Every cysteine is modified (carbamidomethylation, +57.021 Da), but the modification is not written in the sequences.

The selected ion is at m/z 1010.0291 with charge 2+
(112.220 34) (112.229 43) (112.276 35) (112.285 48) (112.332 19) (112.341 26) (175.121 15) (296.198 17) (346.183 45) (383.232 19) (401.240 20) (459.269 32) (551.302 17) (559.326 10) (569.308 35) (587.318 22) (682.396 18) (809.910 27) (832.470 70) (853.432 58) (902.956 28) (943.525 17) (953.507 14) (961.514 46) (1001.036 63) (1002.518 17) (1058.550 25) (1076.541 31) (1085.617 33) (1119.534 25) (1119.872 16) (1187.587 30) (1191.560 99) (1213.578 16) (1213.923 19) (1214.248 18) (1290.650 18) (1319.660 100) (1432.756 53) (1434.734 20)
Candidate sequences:
  LTVSWLKDDEPLYIGNR [99%]
Modified residues: none | Theoretical neutral mass: 2018.0473 Da | Precursor error: -1.8 ppm | Explained intensity: 68% | Cleavages seen: 12 of 16 | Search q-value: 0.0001 | Protein: Neurofascin (Nfasc, P97685) | Residues: 553-569 | Species: Rattus norvegicus
Labelled peaks:
  175.121 y1
  346.183 y3
  459.269 y4
  832.470 y7
  961.514 y8
  1076.541 y9
  1191.560 y10
  1319.660 y11
  1432.756 y12
  809.910 y13^2
  853.432 y14^2
  902.956 y15^2
  401.240 b4
  587.318 b5
  943.525 b8
  1058.550 b9
  1187.587 b10
  296.198 b3-H2O
  383.232 b4-H2O
  569.308 b5-H2O
  682.396 b6-H2O
  559.326 a5
  1001.036 parent-H2O^2

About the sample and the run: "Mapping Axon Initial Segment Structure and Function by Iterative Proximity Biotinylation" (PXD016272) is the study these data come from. The biological source of the sample is Rattus norvegicus. Recorded for this sample: strain: Sprague-Dawley; material: primary hippocampal neurons; extract: streptavidin pull-down of biotinylated proteins. Peptides were generated by digestion with trypsin. Note that fragmentation was by HCD.